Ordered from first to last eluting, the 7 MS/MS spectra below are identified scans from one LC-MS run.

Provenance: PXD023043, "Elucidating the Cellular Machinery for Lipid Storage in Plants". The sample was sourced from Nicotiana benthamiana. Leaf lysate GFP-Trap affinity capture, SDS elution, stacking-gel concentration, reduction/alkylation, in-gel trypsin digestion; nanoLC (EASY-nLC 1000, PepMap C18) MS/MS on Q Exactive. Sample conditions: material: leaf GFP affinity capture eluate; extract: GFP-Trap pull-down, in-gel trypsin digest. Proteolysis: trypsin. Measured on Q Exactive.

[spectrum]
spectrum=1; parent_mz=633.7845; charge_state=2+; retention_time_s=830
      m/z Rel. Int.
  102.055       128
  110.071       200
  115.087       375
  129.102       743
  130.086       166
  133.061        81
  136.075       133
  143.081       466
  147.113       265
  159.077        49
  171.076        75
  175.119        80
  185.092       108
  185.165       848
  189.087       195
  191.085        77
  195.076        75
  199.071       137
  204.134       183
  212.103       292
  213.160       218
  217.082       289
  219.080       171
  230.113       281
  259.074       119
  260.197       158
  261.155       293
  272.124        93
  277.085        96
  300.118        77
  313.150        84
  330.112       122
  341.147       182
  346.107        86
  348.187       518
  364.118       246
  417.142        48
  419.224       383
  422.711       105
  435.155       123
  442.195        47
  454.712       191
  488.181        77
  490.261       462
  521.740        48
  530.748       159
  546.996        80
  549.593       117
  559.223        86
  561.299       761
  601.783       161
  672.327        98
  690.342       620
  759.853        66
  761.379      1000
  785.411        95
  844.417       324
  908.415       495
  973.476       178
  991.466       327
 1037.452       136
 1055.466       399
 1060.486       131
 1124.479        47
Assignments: 147.113 (y1), 204.134 (y2), 261.155 (y3), 348.187 (y4), 419.224 (y5), 490.261 (y6), 561.299 (y7), 690.342 (y8), 761.379 (y9), 908.415 (y10), 454.712 (y10++), 1037.452 (y11), 1124.479 (y12), 143.081 (b2), 230.113 (b3), 129.102 (y1-H2O), 130.086 (y1-NH3), 672.327 (y8-H2O), 844.417 (y10-CH4SO), 422.711 (y10-CH4SO++), 1060.486 (y12-CH4SO), 212.103 (b3-H2O), 341.147 (b4-H2O), 442.195 (b5-CH4SO), 488.181 (b5-H2O), 559.223 (b6-H2O), 115.087 (a2), 601.783 (precursor-CH4SO++), 159.077 (int. AS), 189.087 (int. SE-CO), 191.085 (int. M(+15.99)A-CO), 199.071 (int. SE-H2O), 217.082 (int. SE), 219.080 (int. M(+15.99)A), 259.074 (int. EM(+15.99)-H2O), 272.124 (int. AEA), 277.085 (int. EM(+15.99)), 346.107 (int. SEM(+15.99)-H2O), 364.118 (int. SEM(+15.99)), 435.155 (int. ASEM(+15.99)), 102.055 (imm(E))
Peptide matches:
1) AASEM(+15.99)AEAAASGGK [99%]
Molecular formula: C49H83N15O22S
Error: -1.1 ppm
Matched intensity: 74%
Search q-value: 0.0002
Order taken from the database: none

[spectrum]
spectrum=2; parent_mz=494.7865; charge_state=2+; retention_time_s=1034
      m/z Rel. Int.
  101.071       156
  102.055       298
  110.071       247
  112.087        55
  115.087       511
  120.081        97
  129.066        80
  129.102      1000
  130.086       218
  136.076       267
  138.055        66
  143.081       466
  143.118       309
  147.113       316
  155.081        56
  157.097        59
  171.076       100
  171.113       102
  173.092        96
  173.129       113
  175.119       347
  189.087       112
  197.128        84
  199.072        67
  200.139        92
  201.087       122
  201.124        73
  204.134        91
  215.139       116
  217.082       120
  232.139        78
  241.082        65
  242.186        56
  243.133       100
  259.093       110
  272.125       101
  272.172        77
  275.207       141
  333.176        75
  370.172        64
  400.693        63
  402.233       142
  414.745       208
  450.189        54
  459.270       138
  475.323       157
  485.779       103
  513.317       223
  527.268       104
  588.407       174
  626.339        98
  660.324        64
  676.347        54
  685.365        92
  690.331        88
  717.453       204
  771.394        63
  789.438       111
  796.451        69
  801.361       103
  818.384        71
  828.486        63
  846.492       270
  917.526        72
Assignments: 147.113 (y1), 275.207 (y2), 475.323 (y4), 588.407 (y5), 717.453 (y6), 846.492 (y7), 917.526 (y8), 459.270 (y8++), 143.081 (b2), 272.125 (b3), 129.102 (y1-H2O), 130.086 (y1-NH3), 828.486 (y7-H2O), 414.745 (y7-H2O++), 115.087 (a2), 485.779 (precursor-H2O++), 102.055 (imm(E))
Peptide matches:
1) AAEELSLKK [99%]
Molecular formula: C43H77N11O15
Error: -1.6 ppm
Matched intensity: 47%
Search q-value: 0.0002
Source protein: V-type proton ATPase subunit D (LOC107820819, A0A1S4CNL5)
Position in protein: 230-238
Order taken from the database: S6-L7

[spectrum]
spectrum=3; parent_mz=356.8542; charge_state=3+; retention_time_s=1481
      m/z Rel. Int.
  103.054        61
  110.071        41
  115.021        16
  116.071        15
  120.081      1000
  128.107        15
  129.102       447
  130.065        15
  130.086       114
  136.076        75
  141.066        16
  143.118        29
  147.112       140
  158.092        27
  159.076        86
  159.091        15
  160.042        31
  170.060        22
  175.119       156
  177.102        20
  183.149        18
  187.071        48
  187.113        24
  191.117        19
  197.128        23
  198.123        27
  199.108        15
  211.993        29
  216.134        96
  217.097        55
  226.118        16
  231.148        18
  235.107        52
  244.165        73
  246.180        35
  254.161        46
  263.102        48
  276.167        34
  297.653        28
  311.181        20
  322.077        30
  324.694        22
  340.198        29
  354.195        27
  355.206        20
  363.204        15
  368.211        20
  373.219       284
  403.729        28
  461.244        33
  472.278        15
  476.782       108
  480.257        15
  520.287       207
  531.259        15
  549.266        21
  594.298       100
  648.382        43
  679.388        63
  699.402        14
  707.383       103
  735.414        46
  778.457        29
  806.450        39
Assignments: 175.119 (y1), 276.167 (y2), 373.219 (y3), 187.113 (y3++), 520.287 (y4), 648.382 (y5), 324.694 (y5++), 735.414 (y6), 368.211 (y6++), 806.450 (y7), 403.729 (y7++), 461.244 (y8++), 263.102 (b2), 549.266 (b5), 158.092 (y1-NH3), 355.206 (y3-H2O), 531.259 (b5-H2O), 235.107 (a2), 141.066 (int. AS-H2O), 159.076 (int. AS), 187.071 (int. DA), 198.123 (int. SK-H2O), 199.108 (int. PT), 216.134 (int. SK), 363.204 (int. SKF), 120.081 (imm(F))
Peptide matches:
1) FDASKFPTR [99%]
Molecular formula: C49H73N13O14
Error: +0.7 ppm
Matched intensity: 55%
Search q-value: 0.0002
Order taken from the database: none

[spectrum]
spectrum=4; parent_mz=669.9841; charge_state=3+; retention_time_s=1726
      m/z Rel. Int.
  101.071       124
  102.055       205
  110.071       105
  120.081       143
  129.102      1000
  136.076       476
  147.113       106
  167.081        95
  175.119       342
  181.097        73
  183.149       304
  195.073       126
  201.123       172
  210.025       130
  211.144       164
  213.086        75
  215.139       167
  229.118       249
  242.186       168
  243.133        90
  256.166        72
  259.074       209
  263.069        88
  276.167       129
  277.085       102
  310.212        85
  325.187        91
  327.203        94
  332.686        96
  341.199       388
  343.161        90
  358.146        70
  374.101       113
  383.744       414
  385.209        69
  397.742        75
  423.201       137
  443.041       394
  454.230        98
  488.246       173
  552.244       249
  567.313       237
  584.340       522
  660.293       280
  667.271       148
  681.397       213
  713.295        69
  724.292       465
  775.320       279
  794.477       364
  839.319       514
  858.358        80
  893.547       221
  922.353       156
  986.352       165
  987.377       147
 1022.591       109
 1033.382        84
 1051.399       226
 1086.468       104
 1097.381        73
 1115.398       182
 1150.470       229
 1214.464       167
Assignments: 175.119 (y1), 276.167 (y2), 423.201 (y3), 552.244 (y4), 667.271 (y5), 724.292 (y6), 839.319 (y7), 986.352 (y8), 1115.398 (y9), 1214.464 (y10), 242.186 (b2), 584.340 (b5), 681.397 (b6), 341.199 (b6++), 794.477 (b7), 397.742 (b7++), 893.547 (b8), 1022.591 (b9), 488.246 (y4-CH4SO), 660.293 (y6-CH4SO), 775.320 (y7-CH4SO), 922.353 (y8-CH4SO), 1051.399 (y9-CH4SO), 1097.381 (y9-H2O), 1150.470 (y10-CH4SO), 567.313 (b5-NH3), 332.686 (b6-NH3++), 310.212 (int. PIV), 325.187 (int. NPI), 343.161 (int. VEN), 454.230 (int. ENPI), 102.055 (imm(E))
Peptide matches:
1) IKVENPIVEM(+15.99)DGDEM(+15.99)TR [99%]
Molecular formula: C82H138N22O32S2
Error: +0.8 ppm
Matched intensity: 55%
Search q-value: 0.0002
Order taken from the database: I1-K2, V3-N5

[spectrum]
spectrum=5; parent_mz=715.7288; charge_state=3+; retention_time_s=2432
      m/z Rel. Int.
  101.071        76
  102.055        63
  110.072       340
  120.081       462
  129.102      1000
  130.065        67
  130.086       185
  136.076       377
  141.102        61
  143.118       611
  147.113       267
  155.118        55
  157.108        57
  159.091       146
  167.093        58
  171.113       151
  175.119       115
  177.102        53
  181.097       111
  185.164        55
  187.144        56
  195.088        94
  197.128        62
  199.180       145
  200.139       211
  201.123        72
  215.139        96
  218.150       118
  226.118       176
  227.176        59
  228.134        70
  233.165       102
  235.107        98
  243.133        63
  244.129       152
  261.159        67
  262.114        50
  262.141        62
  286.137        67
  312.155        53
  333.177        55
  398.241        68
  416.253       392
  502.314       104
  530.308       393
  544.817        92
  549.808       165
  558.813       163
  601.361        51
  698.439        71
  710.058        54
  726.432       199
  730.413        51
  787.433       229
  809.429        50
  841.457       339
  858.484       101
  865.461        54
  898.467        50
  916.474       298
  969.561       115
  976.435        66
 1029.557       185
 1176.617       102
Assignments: 147.113 (y1), 218.150 (y2), 416.253 (y4), 730.413 (y7), 787.433 (y8), 916.474 (y9), 1029.557 (y10), 1176.617 (y11), 530.308 (b4), 726.432 (b6), 841.457 (b7), 969.561 (b8), 558.813 (b9++), 865.461 (b15++), 129.102 (y1-H2O), 130.086 (y1-NH3), 200.139 (y2-H2O), 201.123 (y2-NH3), 398.241 (y4-H2O), 898.467 (y9-H2O), 549.808 (b9-H2O++), 502.314 (a4), 698.439 (a6), 710.058 (precursor-NH3+++), 197.128 (int. PV), 215.139 (int. LE-CO), 228.134 (int. NL), 233.165 (int. FL-CO), 243.133 (int. LE), 244.129 (int. DK), 261.159 (int. FL), 312.155 (int. PVD), 102.055 (imm(E)), 120.081 (imm(F)), 136.076 (imm(Y))
Peptide matches:
1) RPYIPVDKFLEGSNLPTAK [99%]
Molecular formula: C99H157N25O28
Error: +0.7 ppm
Matched intensity: 67%
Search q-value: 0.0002
Order taken from the database: R1-I4, P5-V6, S13-L15, P16-T17

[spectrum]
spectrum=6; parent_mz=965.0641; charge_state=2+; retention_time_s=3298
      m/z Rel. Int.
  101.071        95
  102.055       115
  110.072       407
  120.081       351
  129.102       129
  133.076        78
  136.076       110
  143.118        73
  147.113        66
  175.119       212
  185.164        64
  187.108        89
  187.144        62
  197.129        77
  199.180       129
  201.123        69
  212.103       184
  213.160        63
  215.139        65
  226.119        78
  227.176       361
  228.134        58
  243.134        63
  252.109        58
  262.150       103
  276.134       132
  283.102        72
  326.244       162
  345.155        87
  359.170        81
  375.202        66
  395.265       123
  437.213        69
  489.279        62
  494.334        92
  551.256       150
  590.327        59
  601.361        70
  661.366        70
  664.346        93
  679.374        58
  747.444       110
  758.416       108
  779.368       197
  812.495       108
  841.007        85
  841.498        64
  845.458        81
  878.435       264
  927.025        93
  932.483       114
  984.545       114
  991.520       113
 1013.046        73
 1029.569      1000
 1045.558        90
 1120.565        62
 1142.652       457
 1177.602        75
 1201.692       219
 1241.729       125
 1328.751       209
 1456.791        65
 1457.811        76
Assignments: 175.119 (y1), 1029.569 (y11), 1142.652 (y12), 1241.729 (y13), 1328.751 (y14), 227.176 (b2), 326.244 (b3), 199.180 (a2), 228.134 (int. GIG), 375.202 (int. VFQ), 101.071 (imm(Q)), 120.081 (imm(F))
Peptide matches:
1) LLVFQSVLPSTGIGALSAR [90%]
Molecular formula: C88H149N23O25
Error: +2.1 ppm
Matched intensity: 38%
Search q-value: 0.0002
Order taken from the database: F4-Q5, P9-A18

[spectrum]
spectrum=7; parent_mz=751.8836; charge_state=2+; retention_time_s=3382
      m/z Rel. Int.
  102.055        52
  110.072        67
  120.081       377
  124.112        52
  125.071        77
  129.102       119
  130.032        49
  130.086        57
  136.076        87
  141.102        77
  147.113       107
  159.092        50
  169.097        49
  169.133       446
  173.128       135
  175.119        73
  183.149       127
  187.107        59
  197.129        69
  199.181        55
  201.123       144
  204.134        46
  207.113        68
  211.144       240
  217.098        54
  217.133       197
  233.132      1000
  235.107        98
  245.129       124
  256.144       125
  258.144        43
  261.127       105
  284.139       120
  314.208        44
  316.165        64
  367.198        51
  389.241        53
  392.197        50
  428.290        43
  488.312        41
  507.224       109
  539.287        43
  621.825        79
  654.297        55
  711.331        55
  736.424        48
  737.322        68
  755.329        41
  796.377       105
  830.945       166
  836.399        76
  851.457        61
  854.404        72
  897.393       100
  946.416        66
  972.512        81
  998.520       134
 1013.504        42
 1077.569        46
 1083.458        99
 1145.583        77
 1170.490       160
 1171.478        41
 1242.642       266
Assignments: 147.113 (y1), 389.241 (y3), 488.312 (y4), 736.424 (y6), 851.457 (y7), 998.520 (y8), 1145.583 (y9), 1242.642 (y10), 621.825 (y10++), 261.127 (b2), 129.102 (y1-H2O), 130.086 (y1-NH3), 258.144 (y2-H2O), 197.129 (b2-CH4SO), 233.132 (a2), 314.208 (int. TVI), 392.197 (int. PFF), 507.224 (int. PFFD), 654.297 (int. PFFDF), 102.055 (imm(E)), 120.081 (imm(F))
Peptide matches:
1) M(+15.99)IPFFDFTVIEK [99%]
Molecular formula: C73H107N13O19S
Error: -0.0 ppm
Matched intensity: 42%
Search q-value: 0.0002
Order taken from the database: M1-I2, F7-T8, I10-E11
Apparently also in the isolation window: FSVSGEGEGDATYGK (2+), giving 204.134 (y2), 235.107 (b2), 367.198 (y3), 539.287 (y5), 711.331 (y7), 897.393 (y9), 1083.458 (y11), 1170.490 (y12)